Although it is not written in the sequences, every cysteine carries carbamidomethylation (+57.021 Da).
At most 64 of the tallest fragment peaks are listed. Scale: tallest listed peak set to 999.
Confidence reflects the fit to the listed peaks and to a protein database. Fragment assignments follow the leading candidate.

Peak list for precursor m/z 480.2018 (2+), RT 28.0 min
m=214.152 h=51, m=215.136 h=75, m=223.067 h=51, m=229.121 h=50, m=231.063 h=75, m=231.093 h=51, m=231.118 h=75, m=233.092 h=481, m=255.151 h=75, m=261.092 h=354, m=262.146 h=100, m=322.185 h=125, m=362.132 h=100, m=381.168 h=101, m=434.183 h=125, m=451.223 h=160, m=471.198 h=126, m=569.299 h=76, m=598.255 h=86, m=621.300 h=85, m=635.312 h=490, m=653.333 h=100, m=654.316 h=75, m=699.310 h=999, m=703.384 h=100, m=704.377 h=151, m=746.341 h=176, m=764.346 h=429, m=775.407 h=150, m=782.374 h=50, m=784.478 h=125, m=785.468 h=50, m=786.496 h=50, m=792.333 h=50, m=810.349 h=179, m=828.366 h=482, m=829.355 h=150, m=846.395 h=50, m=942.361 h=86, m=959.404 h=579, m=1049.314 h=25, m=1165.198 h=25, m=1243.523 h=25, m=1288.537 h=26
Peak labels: a2+ 233.09, b2+ 261.09, y2+ 322.19, b3+ 362.13, y3+ 451.22, prec-H2O++ 471.20, y4+ 598.26, y5-CH4SO+ 635.31, y5+ 699.31, y6-H2O+ 810.35, y6+ 828.37
Peptide call: METM(ox)EFR (high, 99%)
Modified residues: oxidation on M4
Calculated mass: 958.3888 Da
Residues whose order the peaks leave open: F6-R7

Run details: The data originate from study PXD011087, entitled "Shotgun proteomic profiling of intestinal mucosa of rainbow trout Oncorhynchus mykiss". Organism of origin: Oncorhynchus mykiss. Experimental condition: material: posterior intestinal mucosa; treatment: mock exposure (sterile tryptic soya broth); time: 3 days post exposure; extract: FASP tryptic digest. Proteins were proteolysed with trypsin. Analysis was carried out on TripleTOF 5600.